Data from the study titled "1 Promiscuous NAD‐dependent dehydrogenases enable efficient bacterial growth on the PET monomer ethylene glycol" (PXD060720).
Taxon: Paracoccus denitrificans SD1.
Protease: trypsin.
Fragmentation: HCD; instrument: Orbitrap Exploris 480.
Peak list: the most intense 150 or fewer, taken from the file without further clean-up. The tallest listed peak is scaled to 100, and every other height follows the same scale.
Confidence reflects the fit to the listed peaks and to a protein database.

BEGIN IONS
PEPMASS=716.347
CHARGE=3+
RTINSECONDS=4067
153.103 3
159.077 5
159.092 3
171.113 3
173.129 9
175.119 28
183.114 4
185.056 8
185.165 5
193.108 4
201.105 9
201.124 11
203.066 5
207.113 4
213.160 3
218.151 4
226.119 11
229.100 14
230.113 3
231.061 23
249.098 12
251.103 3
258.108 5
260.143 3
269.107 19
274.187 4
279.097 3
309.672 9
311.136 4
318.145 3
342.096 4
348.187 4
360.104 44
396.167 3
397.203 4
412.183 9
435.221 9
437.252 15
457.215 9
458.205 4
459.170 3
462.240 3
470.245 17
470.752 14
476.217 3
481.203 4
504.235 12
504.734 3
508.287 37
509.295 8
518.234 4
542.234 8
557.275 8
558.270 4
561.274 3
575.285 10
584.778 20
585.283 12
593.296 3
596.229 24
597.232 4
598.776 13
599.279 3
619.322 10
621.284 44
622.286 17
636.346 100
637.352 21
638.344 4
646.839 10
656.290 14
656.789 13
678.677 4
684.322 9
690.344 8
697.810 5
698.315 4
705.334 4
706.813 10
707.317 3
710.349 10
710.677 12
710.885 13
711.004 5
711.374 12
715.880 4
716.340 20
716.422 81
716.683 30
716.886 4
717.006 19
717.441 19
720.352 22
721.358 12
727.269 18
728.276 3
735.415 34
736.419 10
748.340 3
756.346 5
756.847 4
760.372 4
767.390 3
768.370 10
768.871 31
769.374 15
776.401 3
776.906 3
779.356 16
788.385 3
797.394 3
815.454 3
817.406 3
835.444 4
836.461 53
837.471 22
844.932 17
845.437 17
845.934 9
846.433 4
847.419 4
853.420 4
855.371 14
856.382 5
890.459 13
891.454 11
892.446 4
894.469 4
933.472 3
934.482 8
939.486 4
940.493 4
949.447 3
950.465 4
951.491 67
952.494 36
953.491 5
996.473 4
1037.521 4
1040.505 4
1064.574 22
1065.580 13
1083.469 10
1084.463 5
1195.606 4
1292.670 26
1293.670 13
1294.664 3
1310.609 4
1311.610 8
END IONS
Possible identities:
  DDEVHMKPMIDTVQAYVR: 0.99
Modified residues: none
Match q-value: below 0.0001
Source protein: Serine aminopeptidase S33 domain-containing protein (Pden_2959, A1B699)
Peak assignments: 636.346 is y5 | 951.491 is y8 | 836.461 is y7 | 360.104 is b3 | 508.287 is y4 | 952.494 is y8 13C | 735.415 is y6 | 175.119 is y1 | 1292.670 is y11 | 596.229 is b5 | 231.061 is b2 | 1064.574 is y9 | 837.471 is y7 13C | 637.352 is y5 13C | 269.107 is int HM | 727.269 is b6 | 844.932 is y14^2 | 845.437 is y14^2 13C | 437.252 is y3 | 229.100 is int PM | 656.290 is b11^2 | 855.371 is b7 | 710.885 is y12^2 | 656.789 is b11^2 13C | 1065.580 is y9 13C | 598.776 is b10^2 | 1293.670 is y11 13C | 710.677 is precursor-H2O^3 13C | 201.124 is int TV | 1083.469 is b9 | 619.322 is y5-NH3 | 646.839 is y11^2 | 736.419 is y6 13C | 706.813 is b12^2 | 710.349 is precursor-H2O^3 | 173.129 is int TV-CO | 201.105 is int PM-CO | 457.215 is int PMID | 845.934 is y14^2 13C2 | 542.234 is b9^2 | 509.295 is y4 13C | 953.491 is y8 13C2 | 697.810 is b12-H2O^2 | 203.066 is a2 | 756.346 is b13^2 | 1084.463 is b9 13C | 894.469 is y15^2 | 1195.606 is y10 | 481.203 is int DEVH | 183.114 is int TV-H2O | 274.187 is y2 | 597.232 is b5 13C | 846.433 is y14^2 13C3 | 397.203 is int HMK | 698.315 is b12-H2O^2 13C | 342.096 is b3-H2O | 756.847 is b13^2 13C | 728.276 is b6 13C | 1294.664 is y11 13C2 | 776.906 is y13^2 13C | 707.317 is b12^2 13C | 459.170 is b4 | 260.143 is int MK | 599.279 is b10^2 13C | 776.401 is y13^2 | 933.472 is y8-H2O